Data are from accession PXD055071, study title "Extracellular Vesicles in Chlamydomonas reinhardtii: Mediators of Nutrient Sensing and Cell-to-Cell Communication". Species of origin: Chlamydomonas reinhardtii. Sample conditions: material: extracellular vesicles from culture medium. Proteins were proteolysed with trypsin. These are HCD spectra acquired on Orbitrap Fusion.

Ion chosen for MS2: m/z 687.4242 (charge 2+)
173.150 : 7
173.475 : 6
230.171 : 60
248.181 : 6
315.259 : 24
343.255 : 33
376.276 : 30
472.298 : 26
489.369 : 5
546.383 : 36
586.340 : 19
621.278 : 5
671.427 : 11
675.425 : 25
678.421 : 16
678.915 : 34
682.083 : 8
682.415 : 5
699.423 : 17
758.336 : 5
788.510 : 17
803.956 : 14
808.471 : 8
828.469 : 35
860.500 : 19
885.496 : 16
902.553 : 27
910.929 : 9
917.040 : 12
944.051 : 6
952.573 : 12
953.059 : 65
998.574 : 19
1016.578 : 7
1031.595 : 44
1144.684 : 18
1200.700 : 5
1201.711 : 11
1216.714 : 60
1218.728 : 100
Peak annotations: cleaved tag = 230.171, a1 = 315.259, b1 = 343.255, y1 = 376.276, b2 = 472.298, y3 = 546.383, b3 = 586.340, a4 = 671.427, y4 = 675.425, precursor-H2O++ = 678.421, precursor-NH3++ = 678.915, b4 = 699.423, y5 = 788.510, b5 = 828.469, b6 = 885.496, y6 = 902.553, b7 = 998.574, y7 = 1031.595
Possible identities: {"[TMT6plex]-IENLEGLK[TMT6plex]": "99%"}
Mods: a TMT 6/10/11-plex tag on the N-terminus and a TMT 6/10/11-plex tag on K8 | Share of listed intensity explained: 55% | Bonds covered: 7 of 7 | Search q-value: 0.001 | Order taken from the database: none